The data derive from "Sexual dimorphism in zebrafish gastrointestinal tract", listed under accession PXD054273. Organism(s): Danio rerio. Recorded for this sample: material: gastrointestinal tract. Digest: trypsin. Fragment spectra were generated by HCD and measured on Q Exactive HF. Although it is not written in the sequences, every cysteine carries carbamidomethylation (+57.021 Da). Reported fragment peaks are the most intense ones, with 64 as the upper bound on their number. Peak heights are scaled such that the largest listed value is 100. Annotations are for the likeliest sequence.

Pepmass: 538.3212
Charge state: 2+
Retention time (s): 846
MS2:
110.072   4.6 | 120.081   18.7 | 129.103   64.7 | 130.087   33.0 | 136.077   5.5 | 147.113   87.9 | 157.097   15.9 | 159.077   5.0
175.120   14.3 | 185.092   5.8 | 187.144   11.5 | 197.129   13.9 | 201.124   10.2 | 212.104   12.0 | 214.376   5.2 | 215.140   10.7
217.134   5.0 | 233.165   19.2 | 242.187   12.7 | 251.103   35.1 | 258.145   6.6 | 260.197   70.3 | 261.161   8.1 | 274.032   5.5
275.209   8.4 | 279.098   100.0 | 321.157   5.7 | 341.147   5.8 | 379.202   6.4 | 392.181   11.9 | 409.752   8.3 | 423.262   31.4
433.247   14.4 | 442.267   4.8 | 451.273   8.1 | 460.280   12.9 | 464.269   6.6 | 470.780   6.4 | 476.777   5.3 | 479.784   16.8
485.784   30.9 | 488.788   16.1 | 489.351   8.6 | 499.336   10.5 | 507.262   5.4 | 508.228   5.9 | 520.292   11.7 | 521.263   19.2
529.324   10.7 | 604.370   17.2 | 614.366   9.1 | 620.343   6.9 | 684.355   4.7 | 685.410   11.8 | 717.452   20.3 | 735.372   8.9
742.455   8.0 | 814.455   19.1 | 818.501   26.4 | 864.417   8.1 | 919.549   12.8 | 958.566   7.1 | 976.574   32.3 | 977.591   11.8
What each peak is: 147.113: y1 +K, 275.209: y2 +K, 604.370: y5 +DTL, 717.452: y6 +L, 818.501: y7 +T, 409.752: y7++, 919.549: y8 +T, 460.280: y8++, 976.574: y9 +G, 488.788: y9++, 157.097: b2 +VG, 258.145: b3 +T, 130.087: y1-NH3, 451.273: y8-H2O++, 958.566: y9-H2O, 479.784: y9-H2O++, 129.103: a2
Top candidate: VGTTLDTLKK (very strong)
Monoisotopic mass: 1074.6285 Da
Mass error: -0.6 ppm
Explained intensity: 37%
Cleavages seen: 7 of 9
Source protein: Uncharacterized protein isoform X1 (LOC100330485, A0A8M9PY66)
Organism: Danio rerio
Neutral mass: 1074.628 Da
Order taken from the database: D6-L8